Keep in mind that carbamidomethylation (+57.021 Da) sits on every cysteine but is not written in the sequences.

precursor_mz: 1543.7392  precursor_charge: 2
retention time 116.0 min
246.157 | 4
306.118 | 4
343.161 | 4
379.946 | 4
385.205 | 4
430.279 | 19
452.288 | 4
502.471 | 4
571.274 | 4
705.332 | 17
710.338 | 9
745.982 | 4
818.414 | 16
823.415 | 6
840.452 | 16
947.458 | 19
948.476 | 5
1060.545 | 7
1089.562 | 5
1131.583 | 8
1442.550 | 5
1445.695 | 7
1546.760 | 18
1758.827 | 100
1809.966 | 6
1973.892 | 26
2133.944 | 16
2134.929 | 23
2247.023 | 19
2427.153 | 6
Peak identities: y2 +AR (246.157), y4 +AL (430.279), y6 +CD (705.332), y7 +I (818.414), y8 +E (947.458), y9 +L (1060.545), y10 +A (1131.583), y13 +GEQ (1445.695), y14 +T (1546.760), y16 +PD (1758.827), y18 +SQ (1973.892), y19 +C (2133.944), y20 +L (2247.023), b4 (385.205), b8 (840.452), b7-NH3 (710.338), b8-NH3 (823.415), int IDN (343.161), y19 M+1 (2134.929)
Leading candidate: LGVDIDNLLCSQPDTGEQALEICDALAR
Certainty: confident
Modifications: only the fixed ones
Elemental formula: C128H212N36O48S2
Monoisotopic mass: 3085.4696 Da
Mass error: -1.9 ppm
Intensity explained: 87%
Protein's organism: Escherichia coli

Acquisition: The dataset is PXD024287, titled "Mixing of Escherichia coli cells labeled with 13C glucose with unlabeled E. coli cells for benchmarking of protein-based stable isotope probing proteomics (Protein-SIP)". The sample was prepared from Escherichia coli. Benchmark for protein-based stable isotope probing (Protein-SIP) algorithms. Escherichia coli was grown to near-complete labeling on M9 glucose in which 1% or 10% of the glucose was single-carbon (13C2) or fully labeled (13C1-6) 13C glucose, in triplicate cultures. Labeled cells were then mixed with unlabeled cells at fixed ratios (50% to 99% unlabeled) to test quantification of partial labeling. Conditions of this sample: strain: K-12; material: cell pellet; medium: M9 minimal medium with glucose. Peptides were produced with trypsin as the protease. Setup: Q Exactive Plus, HCD.